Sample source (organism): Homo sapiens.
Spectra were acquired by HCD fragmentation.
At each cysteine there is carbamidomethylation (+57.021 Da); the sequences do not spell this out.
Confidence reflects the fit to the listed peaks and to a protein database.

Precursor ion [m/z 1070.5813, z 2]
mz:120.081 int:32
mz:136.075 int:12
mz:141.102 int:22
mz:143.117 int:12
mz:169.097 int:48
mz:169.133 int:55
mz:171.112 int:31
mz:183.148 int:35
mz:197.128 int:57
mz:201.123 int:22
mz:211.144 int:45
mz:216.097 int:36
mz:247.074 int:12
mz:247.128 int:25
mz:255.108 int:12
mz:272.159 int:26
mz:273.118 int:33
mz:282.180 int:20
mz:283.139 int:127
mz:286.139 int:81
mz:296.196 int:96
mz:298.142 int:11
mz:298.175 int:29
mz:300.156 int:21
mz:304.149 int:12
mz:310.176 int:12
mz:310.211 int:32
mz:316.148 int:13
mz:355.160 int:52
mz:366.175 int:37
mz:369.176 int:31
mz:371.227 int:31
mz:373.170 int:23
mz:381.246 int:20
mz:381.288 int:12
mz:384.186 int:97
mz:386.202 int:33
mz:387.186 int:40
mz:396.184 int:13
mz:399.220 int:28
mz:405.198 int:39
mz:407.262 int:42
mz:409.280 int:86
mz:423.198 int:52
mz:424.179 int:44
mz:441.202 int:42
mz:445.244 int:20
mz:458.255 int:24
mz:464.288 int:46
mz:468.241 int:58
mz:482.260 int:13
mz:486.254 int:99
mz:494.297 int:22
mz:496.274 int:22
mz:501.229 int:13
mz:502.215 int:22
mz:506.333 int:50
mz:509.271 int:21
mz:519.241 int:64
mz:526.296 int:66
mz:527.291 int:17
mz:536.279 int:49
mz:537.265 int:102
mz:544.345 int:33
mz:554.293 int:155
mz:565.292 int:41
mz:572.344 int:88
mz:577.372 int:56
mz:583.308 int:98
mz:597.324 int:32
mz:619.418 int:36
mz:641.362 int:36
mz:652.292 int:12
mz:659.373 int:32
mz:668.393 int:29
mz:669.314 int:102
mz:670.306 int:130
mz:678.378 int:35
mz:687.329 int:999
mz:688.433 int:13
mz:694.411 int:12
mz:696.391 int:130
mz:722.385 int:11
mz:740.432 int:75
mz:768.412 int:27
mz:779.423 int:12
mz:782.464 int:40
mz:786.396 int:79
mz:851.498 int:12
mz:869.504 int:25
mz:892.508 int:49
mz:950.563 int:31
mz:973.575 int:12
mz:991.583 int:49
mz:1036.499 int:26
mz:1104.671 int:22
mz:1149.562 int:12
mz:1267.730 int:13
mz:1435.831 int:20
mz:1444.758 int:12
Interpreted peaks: {"136.08": "imm. Y", "141.10": "int(PA-CO)", "143.12": "a2", "169.10": "int(PA)", "169.13": "int(PV-CO)", "171.11": "b2", "183.15": "int(PI-CO)", "197.13": "int(PV)", "201.12": "int(LS)", "211.14": "int(PI)", "216.10": "int(NT)", "247.13": "y2", "255.11": "int(NTG-H2O)", "272.16": "int(TGL)", "273.12": "int(NTG)", "283.14": "int(PAN)", "286.14": "b3", "296.20": "int(PVV)", "298.14": "int(DLS-H2O)", "298.18": "int(LSP)", "300.16": "int(ADL)", "304.15": "y3", "310.21": "int(IPV)", "316.15": "int(DLS)", "371.23": "a4", "384.19": "int(PANT)", "386.20": "int(NTGL)", "387.19": "y4-H2O", "399.22": "b4", "405.20": "y4", "407.26": "int(PIPV)", "409.28": "int(IPVV)", "468.24": "b5-H2O", "486.25": "b5", "501.23": "y5-H2O", "502.22": "y5-NH3", "506.33": "int(PIPVV)", "519.24": "y5", "554.29": "int(PANTGL)", "565.29": "b6-H2O", "572.34": "int(PVVLY)", "583.31": "b6", "619.42": "int(PIPVVL)", "659.37": "int(PVVLYS)", "668.39": "a7", "669.31": "y7-H2O", "670.31": "y7-NH3", "678.38": "b7-H2O", "687.33": "y7", "696.39": "b7", "786.40": "y8", "892.51": "b9", "973.58": "b10-H2O", "991.58": "b10", "1036.50": "y10", "1104.67": "b11", "1149.56": "y11", "1267.73": "b12", "1435.83": "b14-H2O", "1444.76": "y14"}
Best hit: VADLSPIPVVLYSVPANTGLD, probability 0.99
Mods: none
Formula: C98H158N22O31
Calculated monoisotopic mass: 2139.1463 Da
Explained intensity: 75%
Protein match: 4-hydroxy-2-oxoglutarate aldolase, mitochondrial (HOGA1, Q86XE5)
Protein positions: 157-177
Observed mass: 2139.148 Da
Residues whose order the peaks leave open: V1-A2, P8-V9, P15-A16, L20-D21